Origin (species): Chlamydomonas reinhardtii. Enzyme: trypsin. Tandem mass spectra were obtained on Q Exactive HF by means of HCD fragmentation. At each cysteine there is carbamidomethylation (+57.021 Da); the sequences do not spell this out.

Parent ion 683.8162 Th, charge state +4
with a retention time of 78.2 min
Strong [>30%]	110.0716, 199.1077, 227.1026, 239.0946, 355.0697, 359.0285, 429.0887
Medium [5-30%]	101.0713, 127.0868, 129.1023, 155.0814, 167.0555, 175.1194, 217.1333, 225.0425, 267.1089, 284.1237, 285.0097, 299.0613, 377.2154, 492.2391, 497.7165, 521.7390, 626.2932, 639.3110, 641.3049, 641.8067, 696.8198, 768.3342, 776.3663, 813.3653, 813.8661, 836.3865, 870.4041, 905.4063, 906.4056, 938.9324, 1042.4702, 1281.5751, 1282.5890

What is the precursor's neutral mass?
2731.236 Da. Working: subtract the proton mass 1.00728 from the m/z, then multiply by 4.

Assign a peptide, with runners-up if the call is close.
PEGPFEAEHITDQPAAHEHFDTTR (0.99)

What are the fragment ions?
101.0713: immonium Q
110.0716: immonium H
175.1194: y1
199.1077: a2
227.1026: b2
284.1237: b3
377.2154: y3
492.2391: y4
497.7165: b9²⁺
521.7390: y8²⁺
639.3110: y5
641.3049: y11²⁺
641.8067: y11²⁺ 13C
696.8198: y12-NH3²⁺
776.3663: y6
813.3653: y14²⁺
813.8661: y14²⁺ 13C
905.4063: y7
906.4056: y7 13C
1042.4702: y8
1281.5751: y11
1282.5890: y11 13C

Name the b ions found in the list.
b2, b3 and b9.